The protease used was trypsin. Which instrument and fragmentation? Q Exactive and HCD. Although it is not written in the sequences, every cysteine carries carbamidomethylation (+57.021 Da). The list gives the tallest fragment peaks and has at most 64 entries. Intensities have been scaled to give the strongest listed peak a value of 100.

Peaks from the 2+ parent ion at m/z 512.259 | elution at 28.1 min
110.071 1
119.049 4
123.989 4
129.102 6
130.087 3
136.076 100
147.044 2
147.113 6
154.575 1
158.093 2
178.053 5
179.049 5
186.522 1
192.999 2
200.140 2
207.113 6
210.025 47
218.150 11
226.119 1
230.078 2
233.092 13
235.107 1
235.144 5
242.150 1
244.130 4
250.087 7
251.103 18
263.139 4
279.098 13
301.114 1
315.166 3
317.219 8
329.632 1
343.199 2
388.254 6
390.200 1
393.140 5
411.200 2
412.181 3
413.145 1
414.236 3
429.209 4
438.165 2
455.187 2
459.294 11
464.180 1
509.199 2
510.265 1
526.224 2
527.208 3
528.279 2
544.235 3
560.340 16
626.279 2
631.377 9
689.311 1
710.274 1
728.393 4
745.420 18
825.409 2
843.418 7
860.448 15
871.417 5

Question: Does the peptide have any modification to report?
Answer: None.

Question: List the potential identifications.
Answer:
- YDNATAAVAK (confident)

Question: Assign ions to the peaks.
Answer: 129.102 = y1-H2O, 130.087 = y1-NH3, 136.076 = Y immonium, 147.113 = y1, 200.140 = y2-H2O, 218.150 = y2, 226.119 = int(ATA-H2O), 230.078 = int(DN), 242.150 = int(AAV), 244.130 = int(ATA), 251.103 = a2, 279.098 = b2, 301.114 = int(DNA), 315.166 = int(ATAA), 317.219 = y3, 343.199 = int(TAAV), 388.254 = y4, 393.140 = b3, 459.294 = y5, 464.180 = b4, 560.340 = y6, 631.377 = y7, 728.393 = y8-NH3, 745.420 = y8, 843.418 = y9-NH3, 860.448 = y9

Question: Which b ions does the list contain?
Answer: b2, b3 and b4.

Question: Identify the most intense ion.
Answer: m/z 136.076, ion Y immonium, the immonium ion of tyrosine.